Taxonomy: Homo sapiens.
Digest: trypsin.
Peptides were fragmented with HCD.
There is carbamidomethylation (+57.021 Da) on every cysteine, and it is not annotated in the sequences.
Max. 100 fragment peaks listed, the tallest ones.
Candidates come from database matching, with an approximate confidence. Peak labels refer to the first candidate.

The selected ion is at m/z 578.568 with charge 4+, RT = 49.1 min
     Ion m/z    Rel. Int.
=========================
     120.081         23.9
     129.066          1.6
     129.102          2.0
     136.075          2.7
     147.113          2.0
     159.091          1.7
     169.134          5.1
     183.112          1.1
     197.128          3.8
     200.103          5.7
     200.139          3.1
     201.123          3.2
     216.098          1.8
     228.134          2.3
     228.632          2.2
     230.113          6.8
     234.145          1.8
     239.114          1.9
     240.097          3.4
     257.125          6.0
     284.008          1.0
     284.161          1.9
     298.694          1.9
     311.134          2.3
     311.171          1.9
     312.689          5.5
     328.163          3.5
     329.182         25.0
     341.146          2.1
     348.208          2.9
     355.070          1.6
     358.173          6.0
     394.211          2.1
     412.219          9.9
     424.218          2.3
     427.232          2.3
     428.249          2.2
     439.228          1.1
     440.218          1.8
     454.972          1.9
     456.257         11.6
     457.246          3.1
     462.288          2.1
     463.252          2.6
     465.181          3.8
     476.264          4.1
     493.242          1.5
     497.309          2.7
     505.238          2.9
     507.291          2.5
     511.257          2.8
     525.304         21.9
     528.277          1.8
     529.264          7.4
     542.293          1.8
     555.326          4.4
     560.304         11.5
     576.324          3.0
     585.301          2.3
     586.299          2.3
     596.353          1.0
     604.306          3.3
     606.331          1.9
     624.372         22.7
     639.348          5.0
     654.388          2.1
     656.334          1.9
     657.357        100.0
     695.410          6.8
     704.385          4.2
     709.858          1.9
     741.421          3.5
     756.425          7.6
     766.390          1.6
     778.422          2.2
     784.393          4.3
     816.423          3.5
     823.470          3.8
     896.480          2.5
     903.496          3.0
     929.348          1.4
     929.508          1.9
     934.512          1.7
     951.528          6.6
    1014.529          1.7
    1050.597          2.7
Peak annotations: 147.113 (y1 +K), 234.145 (y2 +S), 463.252 (y4 +TQ), 560.304 (y5 +P), 657.357 (y6 +P), 329.182 (y6^2), 756.425 (y7 +V), 903.496 (y8 +F), 197.128 (b2 +PV), 284.161 (b3 +S), 412.219 (b4 +Q), 525.304 (b5 +L), 624.372 (b6 +V), 695.410 (b7 +A), 823.470 (b8 +Q), 951.528 (b9 +Q), 1050.597 (b10 +V), 129.102 (y1-H2O), 542.293 (y5-H2O), 639.348 (y6-H2O), 1014.529 (y9-NH3), 394.211 (b4-H2O), 507.291 (b5-H2O), 169.134 (a2), 497.309 (a5), 183.112 (int VT-H2O), 200.103 (int AQ), 200.139 (int QV-CO), 201.123 (int VT), 216.098 (int SQ), 228.134 (int QV), 230.113 (int TQ), 257.125 (int QQ), 328.163 (int AQQ), 358.173 (int TQQ), 424.218 (int PPTQ), 427.232 (int VAQQ), 428.249 (int VSQL), 505.238 (int TQQF), 120.081 (F immonium)
First choice: PVSQLVAQQVTQQFVPPTQSK with an M+1 precursor
How sure: high
Competing matches: nothing close
PTMs: none | Monoisotopic mass: 2309.2379 Da | Bonds covered: 16 of 20 | Measured neutral mass: 2310.243 Da (M+1 peak)